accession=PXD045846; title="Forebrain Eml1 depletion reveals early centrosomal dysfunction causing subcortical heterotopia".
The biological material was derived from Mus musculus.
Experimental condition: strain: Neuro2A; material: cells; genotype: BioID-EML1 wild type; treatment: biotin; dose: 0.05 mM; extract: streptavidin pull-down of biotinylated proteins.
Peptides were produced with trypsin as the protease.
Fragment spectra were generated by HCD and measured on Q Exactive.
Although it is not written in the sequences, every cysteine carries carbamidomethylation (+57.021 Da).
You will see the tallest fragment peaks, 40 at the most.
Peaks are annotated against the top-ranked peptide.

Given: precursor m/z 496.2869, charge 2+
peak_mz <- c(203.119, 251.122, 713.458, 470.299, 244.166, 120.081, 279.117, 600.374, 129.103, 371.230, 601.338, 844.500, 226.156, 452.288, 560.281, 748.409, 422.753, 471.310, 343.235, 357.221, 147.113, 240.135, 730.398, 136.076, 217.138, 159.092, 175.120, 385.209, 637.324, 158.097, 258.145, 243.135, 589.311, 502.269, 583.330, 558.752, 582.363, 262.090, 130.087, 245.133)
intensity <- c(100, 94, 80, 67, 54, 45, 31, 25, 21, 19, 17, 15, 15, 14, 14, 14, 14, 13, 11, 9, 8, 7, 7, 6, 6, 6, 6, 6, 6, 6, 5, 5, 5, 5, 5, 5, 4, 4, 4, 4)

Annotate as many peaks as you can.
120.081 -> imm F | 129.103 -> y1-H2O | 130.087 -> y1-NH3 | 147.113 -> y1 | 217.138 -> internal ML-CO | 226.156 -> y2-H2O | 240.135 -> internal EK-H2O | 243.135 -> internal LE | 244.166 -> y2 | 245.133 -> internal ML | 251.122 -> a2 | 258.145 -> internal EK | 279.117 -> b2 | 343.235 -> y3 | 371.230 -> internal LEK | 422.753 -> y7++ | 470.299 -> internal LEKV | 502.269 -> internal MLEK | 582.363 -> y5-H2O | 600.374 -> y5 | 713.458 -> y6 | 730.398 -> b6-H2O | 748.409 -> b6 | 844.500 -> y7

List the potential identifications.
FMLEKVPK
Conf.: secure, 99%

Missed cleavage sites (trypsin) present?
1 skipped, after K5.

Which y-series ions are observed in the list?
y1, y2, y3, y5, y6 and y7.

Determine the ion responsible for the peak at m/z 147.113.
You are looking at y1 at m/z 147.113, which corresponds to the last residue (K), charge 1+.

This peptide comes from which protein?
Propionyl-CoA carboxylase alpha chain, mitochondrial (Pcca, Q91ZA3), residues 645 to 652.